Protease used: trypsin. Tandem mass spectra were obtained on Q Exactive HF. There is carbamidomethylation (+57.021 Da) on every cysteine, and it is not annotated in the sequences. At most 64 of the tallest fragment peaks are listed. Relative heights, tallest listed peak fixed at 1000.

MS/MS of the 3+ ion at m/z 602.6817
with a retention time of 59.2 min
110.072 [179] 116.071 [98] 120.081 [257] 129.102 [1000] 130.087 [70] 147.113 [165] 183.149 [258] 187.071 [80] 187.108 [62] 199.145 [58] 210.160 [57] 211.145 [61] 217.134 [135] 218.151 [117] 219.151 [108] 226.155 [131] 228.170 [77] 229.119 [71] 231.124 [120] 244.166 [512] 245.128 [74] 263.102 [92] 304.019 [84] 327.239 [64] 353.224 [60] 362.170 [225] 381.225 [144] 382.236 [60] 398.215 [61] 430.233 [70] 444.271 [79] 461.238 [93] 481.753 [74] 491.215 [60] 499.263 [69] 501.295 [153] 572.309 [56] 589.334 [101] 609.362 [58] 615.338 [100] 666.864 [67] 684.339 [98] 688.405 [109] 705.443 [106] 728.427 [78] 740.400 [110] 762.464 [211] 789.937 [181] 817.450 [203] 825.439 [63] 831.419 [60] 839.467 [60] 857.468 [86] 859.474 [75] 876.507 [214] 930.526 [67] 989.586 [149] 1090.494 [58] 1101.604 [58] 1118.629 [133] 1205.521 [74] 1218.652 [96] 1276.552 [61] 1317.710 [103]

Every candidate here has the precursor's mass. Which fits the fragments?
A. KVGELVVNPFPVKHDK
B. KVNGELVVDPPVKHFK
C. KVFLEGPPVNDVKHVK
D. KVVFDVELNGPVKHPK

It's D: KVVFDVELNGPVKHPK.

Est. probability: 0.99
Fragment assignments: {"110.072": "imm. H", "120.081": "imm. F", "129.102": "y(1)-H2O", "130.087": "y(1)-NH3", "147.113": "y(1)", "199.145": "int(VV)", "210.160": "b(2)-H2O", "211.145": "b(2)-NH3", "226.155": "y(2)-H2O", "228.170": "b(2)", "229.119": "int(VE)", "244.166": "y(2)", "263.102": "int(FD)", "327.239": "b(3)", "353.224": "y(6)++", "362.170": "int(VFD)", "381.225": "y(3)", "461.238": "int(VVFD)", "491.215": "int(FDVE)", "572.309": "b(5)-NH3", "589.334": "b(5)", "609.362": "y(11)++", "666.864": "y(12)++", "688.405": "b(6)", "705.443": "y(6)", "740.400": "y(13)++", "762.464": "y(7)", "789.937": "y(14)++", "817.450": "b(7)", "839.467": "y(15)++", "859.474": "y(8)-NH3", "876.507": "y(8)", "930.526": "b(8)", "989.586": "y(9)", "1101.604": "b(10)", "1118.629": "y(10)"}